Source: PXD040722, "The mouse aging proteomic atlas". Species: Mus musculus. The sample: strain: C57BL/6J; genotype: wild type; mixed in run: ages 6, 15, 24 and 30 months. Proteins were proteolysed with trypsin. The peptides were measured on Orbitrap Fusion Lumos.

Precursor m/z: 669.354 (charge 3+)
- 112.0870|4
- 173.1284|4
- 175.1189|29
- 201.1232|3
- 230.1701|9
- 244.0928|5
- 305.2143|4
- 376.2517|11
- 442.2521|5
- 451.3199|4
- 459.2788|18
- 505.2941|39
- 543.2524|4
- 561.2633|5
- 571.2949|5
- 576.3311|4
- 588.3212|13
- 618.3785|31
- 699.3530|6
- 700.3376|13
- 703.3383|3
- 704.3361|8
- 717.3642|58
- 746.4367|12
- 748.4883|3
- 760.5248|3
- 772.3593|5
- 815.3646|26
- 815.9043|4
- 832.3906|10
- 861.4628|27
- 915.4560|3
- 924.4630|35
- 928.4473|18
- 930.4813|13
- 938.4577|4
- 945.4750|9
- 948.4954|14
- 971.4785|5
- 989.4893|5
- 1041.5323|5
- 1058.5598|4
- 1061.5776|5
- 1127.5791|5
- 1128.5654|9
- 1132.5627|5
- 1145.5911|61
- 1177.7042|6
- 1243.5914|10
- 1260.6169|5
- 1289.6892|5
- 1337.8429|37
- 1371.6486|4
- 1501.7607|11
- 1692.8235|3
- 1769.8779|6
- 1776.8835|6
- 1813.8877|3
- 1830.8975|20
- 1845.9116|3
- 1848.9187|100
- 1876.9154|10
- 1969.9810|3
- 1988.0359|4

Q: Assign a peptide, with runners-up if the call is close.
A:
#1 [TMTpro]-AELQDSLLDEEQRR, very strong, 99%

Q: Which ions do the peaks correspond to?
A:
m/z 1145.59: y9
m/z 717.36: y5
m/z 505.29: b2
m/z 618.38: b3
m/z 175.12: y1
m/z 861.46: b5
m/z 815.36: y6-NH3
m/z 928.45: y7-NH3
m/z 459.28: y3
m/z 948.50: b6
m/z 700.34: y5-NH3
m/z 930.48: b6-H2O
m/z 588.32: y4
m/z 746.44: b4
m/z 1501.76: y12
m/z 376.25: b1
m/z 832.39: y6
m/z 1243.59: y10-NH3
m/z 1128.57: y9-NH3
m/z 945.48: y7
m/z 699.35: y5-H2O
m/z 571.29: y4-NH3
m/z 1260.62: y10
m/z 1289.69: b9
m/z 1061.58: b7
m/z 244.09: internal QD
m/z 442.25: y3-NH3
m/z 1127.58: y9-H2O
m/z 1041.53: y8-NH3
m/z 112.09: Imm-R-NH3
m/z 543.25: internal EEQR
m/z 173.13: internal SL-CO
m/z 305.21: whole tag
m/z 1058.56: y8
m/z 1371.65: y11-NH3
m/z 815.90: y13++
m/z 201.12: internal SL

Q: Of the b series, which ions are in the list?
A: b1, b2, b3, b4, b5, b6, b7 and b9.

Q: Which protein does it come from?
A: Trichohyalin (Tchh, A0A0B4J1F9), residues 474 to 487.

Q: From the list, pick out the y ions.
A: y1, y3, y4, y5, y6, y7, y8, y9, y10, y12 and y13.

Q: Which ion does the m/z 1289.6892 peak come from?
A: m/z 1289.6892 corresponds to b9, i.e. the first 9 residues (AELQDSLLD), charge 1+.